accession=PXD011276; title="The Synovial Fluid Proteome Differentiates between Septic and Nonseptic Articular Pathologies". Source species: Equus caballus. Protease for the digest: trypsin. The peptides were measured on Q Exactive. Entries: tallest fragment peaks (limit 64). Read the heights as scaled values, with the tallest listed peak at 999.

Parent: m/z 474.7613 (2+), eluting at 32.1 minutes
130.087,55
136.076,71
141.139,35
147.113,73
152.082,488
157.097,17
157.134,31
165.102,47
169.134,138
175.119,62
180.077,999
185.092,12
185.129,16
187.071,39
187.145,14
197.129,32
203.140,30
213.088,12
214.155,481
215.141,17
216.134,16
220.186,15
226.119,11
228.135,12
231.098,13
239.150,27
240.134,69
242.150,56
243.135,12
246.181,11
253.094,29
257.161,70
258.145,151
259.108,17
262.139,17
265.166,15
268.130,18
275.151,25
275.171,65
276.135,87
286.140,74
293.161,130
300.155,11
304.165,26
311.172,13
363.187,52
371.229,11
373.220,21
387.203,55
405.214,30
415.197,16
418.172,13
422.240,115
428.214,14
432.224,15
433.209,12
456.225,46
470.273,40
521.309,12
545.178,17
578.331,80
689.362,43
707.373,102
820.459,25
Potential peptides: {"[Carbamidomethyl]-ALEGVFQK": "90%"}
Mods: carbamidomethylation on the N-terminus
Elemental formula: C43H69N11O13
Monoisotopic mass: 947.5076 Da
Share of listed intensity explained: 35%
Order not fixed by the main ion series: none
Matched peaks:
130.087,55 <y1-NH3>
136.076,71 <?>
141.139,35 <?>
147.113,73 <y1>
152.082,488 <?>
157.097,17 <?>
157.134,31 <?>
165.102,47 <?>
169.134,138 <?>
175.119,62 <?>
180.077,999 <?>
185.092,12 <?>
185.129,16 <?>
187.071,39 <?>
187.145,14 <?>
197.129,32 <?>
203.140,30 <?>
213.088,12 <?>
214.155,481 <a2>
215.141,17 <?>
216.134,16 <?>
220.186,15 <?>
226.119,11 <?>
228.135,12 <?>
231.098,13 <?>
239.150,27 <?>
240.134,69 <?>
242.150,56 <b2>
243.135,12 <?>
246.181,11 <?>
253.094,29 <?>
257.161,70 <y2-H2O>
258.145,151 <y2-NH3>
259.108,17 <?>
262.139,17 <?>
265.166,15 <?>
268.130,18 <int EGV-H2O>
275.151,25 <?>
275.171,65 <y2>
276.135,87 <?>
286.140,74 <int EGV>
293.161,130 <?>
300.155,11 <int LEG>
304.165,26 <int GVF>
311.172,13 <?>
363.187,52 <?>
371.229,11 <?>
373.220,21 <?>
387.203,55 <?>
405.214,30 <y3-NH3>
415.197,16 <?>
418.172,13 <?>
422.240,115 <y3>
428.214,14 <b4>
432.224,15 <int GVFQ>
433.209,12 <int EGVF>
456.225,46 <?>
470.273,40 <?>
521.309,12 <y4>
545.178,17 <?>
578.331,80 <y5>
689.362,43 <y6-H2O>
707.373,102 <y6>
820.459,25 <y7>